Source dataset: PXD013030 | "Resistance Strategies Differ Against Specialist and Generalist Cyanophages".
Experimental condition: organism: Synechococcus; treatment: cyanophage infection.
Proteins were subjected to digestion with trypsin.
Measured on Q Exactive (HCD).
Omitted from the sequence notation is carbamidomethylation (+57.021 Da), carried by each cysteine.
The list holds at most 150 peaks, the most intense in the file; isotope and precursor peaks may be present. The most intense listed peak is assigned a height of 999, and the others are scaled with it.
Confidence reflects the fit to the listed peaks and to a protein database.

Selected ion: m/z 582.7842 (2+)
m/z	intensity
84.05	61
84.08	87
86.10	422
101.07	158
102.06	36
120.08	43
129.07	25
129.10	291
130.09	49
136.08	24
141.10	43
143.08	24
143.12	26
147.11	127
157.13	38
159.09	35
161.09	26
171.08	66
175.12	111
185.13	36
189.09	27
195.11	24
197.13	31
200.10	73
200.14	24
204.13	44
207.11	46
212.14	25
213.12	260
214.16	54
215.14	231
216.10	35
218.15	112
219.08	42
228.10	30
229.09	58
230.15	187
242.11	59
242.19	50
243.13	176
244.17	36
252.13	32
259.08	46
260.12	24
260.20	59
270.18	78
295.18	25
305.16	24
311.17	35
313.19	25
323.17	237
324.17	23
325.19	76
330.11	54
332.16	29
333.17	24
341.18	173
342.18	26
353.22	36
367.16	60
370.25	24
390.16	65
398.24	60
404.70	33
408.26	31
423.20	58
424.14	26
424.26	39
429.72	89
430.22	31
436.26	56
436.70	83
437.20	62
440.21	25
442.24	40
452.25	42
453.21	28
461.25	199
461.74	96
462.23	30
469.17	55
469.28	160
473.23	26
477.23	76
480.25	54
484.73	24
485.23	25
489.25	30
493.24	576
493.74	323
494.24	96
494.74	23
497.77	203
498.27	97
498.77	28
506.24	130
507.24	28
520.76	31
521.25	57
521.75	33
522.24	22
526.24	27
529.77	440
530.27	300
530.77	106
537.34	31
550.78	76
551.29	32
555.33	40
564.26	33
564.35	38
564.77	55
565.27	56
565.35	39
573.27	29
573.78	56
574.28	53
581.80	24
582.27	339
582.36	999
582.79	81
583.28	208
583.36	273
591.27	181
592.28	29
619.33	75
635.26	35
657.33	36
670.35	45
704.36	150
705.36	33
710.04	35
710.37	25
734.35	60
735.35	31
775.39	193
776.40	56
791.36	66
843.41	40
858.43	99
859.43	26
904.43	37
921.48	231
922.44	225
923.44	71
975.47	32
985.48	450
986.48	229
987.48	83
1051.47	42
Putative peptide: LEM[Oxidation]ALNSGDAK
Match confidence: secure, 99%
Next best: none found
Modifications: oxidation on M3 | Molecular formula: C47H81N13O19S | Calculated mass: 1163.5492 Da | Explained intensity: 22% | Bond coverage: 9 of 10 | Precursor neutral mass: 1163.554 Da
Assignments:
m/z 84.05: E-H2O immonium
m/z 84.08: K-NH3 immonium
m/z 86.10: L/I immonium
m/z 102.06: E immonium
m/z 129.10: y1-H2O
m/z 130.09: y1-NH3
m/z 147.11: y1
m/z 200.14: y2-H2O
m/z 215.14: a2
m/z 218.15: y2
m/z 243.13: b2
m/z 332.16: int(M[Oxidation]AL)
m/z 333.17: y3
m/z 477.23: y5
m/z 494.24: y10-CH4SO^2
m/z 494.74: y10-CH4SO^2 isotope
m/z 526.24: y10^2
m/z 550.78: precursor-CH4SO^2
m/z 551.29: precursor-CH4SO^2 isotope
m/z 573.78: precursor-H2O^2
m/z 574.28: precursor-H2O^2 isotope
m/z 591.27: y6
m/z 592.28: y6 isotope
m/z 704.36: y7
m/z 705.36: y7 isotope
m/z 775.39: y8
m/z 776.40: y8 isotope
m/z 858.43: y9-CH4SO
m/z 859.43: y9-CH4SO isotope
m/z 904.43: y9-H2O
m/z 1051.47: y10